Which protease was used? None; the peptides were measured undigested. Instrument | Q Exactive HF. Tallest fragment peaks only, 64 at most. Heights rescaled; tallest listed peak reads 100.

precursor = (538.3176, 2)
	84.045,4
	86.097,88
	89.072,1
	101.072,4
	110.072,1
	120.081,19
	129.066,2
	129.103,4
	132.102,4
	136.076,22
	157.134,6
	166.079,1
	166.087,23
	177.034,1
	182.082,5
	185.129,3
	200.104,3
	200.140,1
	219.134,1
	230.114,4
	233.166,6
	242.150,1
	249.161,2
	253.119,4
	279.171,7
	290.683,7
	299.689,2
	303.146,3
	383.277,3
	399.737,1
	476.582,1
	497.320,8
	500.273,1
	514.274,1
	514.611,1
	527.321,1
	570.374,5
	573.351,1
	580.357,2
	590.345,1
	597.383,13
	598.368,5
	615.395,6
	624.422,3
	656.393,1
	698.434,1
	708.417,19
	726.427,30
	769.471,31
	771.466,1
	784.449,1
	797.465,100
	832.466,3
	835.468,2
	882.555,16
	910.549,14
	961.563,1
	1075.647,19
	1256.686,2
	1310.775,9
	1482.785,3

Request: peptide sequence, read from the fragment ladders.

Since the precursor at m/z 538.3176 has charge 2+, its neutral mass is 1074.621 Da.

For the b series, read from the N-terminus and start from a proton (1.007):
b 383.277: +382.270 = an unresolved gap
b 497.320: +114.043 = N
b 598.368: +101.048 = T
b 726.427: +128.059 = Q
b 797.465: +71.038 = A
b 910.549: +113.084 = L/I
Last b -> MH+ - H2O (whole peptide): 147.07 = F

Result: [382.270]NTQALF, incomplete where a mass is shown. L = Leu or Ile.

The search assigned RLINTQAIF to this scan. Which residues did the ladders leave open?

- RLI: calculated 382.269, observed 382.270
Whole peptide: calculated 1074.619 Da, measured 1074.621.

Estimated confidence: 99%
Fragment ions:
84.045  immonium Q-NH3
86.097  immonium L/I
101.072  immonium Q
120.081  immonium F
157.134  internal AI-CO
166.087  y(1)+
185.129  internal AI
200.104  internal QA
230.114  internal TQ
249.161  b(4)++
279.171  y(2)+
290.683  b(5)-H2O++
299.689  b(5)++
383.277  b(3)+
497.320  b(4)+
570.374  a(5)+
580.357  b(5)-H2O+
598.368  b(5)+
698.434  a(6)+
708.417  b(6)-H2O+
726.427  b(6)+
769.471  a(7)+
797.465  b(7)+
882.555  a(8)+
910.549  b(8)+